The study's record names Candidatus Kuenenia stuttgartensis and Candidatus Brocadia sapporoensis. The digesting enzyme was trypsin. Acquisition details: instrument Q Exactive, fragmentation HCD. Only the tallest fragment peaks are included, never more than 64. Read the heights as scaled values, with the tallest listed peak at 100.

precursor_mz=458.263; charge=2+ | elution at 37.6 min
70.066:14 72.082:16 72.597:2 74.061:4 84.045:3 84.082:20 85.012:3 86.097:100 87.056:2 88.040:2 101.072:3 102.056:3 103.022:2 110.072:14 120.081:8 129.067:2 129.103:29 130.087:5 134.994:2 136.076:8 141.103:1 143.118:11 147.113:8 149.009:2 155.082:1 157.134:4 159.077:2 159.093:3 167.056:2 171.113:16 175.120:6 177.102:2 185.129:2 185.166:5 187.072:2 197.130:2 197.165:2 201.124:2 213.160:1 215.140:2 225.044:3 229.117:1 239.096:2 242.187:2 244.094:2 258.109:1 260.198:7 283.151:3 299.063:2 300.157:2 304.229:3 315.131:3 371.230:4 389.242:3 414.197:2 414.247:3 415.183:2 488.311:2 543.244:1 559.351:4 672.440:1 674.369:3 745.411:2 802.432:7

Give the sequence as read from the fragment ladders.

Neutral precursor mass: 914.511 Da, from m/z 458.263 at charge 2+.

The y ions, taken from the C-terminus, build up from water plus a proton (19.018):
y1 147.113: +128.095 = K
y2 260.198: +113.085 = L/I
y3 389.242: +129.044 = E
y4 488.311: +99.069 = V
y5 559.351: +71.040 = A
y6 674.369: +115.018 = D
y7 745.411: +71.042 = A
y8 802.432: +57.021 = G
From the last y ion up to MH+: 113.09 = L/I

Spectrum assigned to LGADAVELK (calc. 914.507 Da). The mass differences alone cannot distinguish L from I.

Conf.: secure
Peak labels: 147.113 [y1], 260.198 [y2], 389.242 [y3], 488.311 [y4], 559.351 [y5], 674.369 [y6], 745.411 [y7], 802.432 [y8], 171.113 [b2], 129.103 [y1-H2O], 130.087 [y1-NH3], 242.187 [y2-H2O], 371.230 [y3-H2O], 143.118 [a2], 101.072 [int. GA-CO], 129.067 [int. GA], 159.077 [int. AD-CO], 187.072 [int. AD], 201.124 [int. VE-CO], 229.117 [int. VE], 244.094 [int. GAD], 258.109 [int. ADA], 300.157 [int. AVE], 315.131 [int. GADA], 415.183 [int. DAVE], 72.082 [imm. V], 84.045 [imm. E-H2O], 84.082 [imm. K-NH3], 86.097 [imm. L/I], 88.040 [imm. D], 102.056 [imm. E]